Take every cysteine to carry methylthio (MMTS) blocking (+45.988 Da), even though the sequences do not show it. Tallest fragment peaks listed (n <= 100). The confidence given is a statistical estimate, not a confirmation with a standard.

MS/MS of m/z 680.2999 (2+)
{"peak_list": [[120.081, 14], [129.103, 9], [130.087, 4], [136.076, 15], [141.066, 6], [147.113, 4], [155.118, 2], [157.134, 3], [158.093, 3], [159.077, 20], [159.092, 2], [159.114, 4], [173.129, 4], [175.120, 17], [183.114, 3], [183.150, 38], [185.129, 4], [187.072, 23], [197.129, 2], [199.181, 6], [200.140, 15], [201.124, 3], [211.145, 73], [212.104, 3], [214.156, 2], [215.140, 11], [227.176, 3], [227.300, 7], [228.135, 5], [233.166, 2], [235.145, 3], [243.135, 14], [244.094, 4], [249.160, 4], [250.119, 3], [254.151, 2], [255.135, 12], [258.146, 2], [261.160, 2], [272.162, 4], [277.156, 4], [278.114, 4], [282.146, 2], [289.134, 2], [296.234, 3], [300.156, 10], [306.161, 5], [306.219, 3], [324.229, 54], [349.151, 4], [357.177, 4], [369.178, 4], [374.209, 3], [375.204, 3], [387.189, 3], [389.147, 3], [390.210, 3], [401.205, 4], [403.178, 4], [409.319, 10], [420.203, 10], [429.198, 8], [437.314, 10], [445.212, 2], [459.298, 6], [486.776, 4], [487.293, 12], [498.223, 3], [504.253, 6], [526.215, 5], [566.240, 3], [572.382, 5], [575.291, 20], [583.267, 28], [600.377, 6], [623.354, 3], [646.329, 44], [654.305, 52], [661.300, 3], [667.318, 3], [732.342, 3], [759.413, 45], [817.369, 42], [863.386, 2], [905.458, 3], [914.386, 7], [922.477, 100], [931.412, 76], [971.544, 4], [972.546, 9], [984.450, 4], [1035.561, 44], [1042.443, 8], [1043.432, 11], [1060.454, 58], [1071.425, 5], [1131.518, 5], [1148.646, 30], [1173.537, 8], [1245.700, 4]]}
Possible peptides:
1. N[Deamidated]ALENYAYNMR, 0.90
Chemical formula: C58H86N16O20S; Calculated monoisotopic mass: 1358.5925 Da; Error: -5.3 ppm; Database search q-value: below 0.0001; Precursor neutral mass: 1358.585 Da; Stretches of unproven order: N1-A2
Ion assignments:
175.120	y1
306.161	y2
420.203	y3
583.267	y4
654.305	y5
817.369	y6
931.412	y7
1060.454	y8
1173.537	y9
187.072	b2
300.156	b3
429.198	b4
158.093	y1-NH3
289.134	y2-NH3
403.178	y3-NH3
566.240	y4-NH3
914.386	y7-NH3
1042.443	y8-H2O
1043.432	y8-NH3
282.146	b3-H2O
526.215	b5-NH3
159.077	a2
272.162	a3
401.205	a4
349.151	int. NYA
357.177	int. LEN
136.076	Imm-Y

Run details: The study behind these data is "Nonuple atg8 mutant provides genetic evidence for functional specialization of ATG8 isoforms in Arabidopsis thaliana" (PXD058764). Taxonomy: Arabidopsis thaliana. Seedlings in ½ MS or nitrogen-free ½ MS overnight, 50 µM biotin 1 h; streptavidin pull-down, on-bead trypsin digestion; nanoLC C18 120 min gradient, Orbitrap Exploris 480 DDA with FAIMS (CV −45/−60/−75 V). Experimental condition: strain: Col-0; material: seedlings, 7-day-old; extract: streptavidin pull-down of biotinylated proteins, on-bead trypsin digest. enzyme=trypsin. Instrument: Orbitrap Exploris 480; fragmentation: HCD.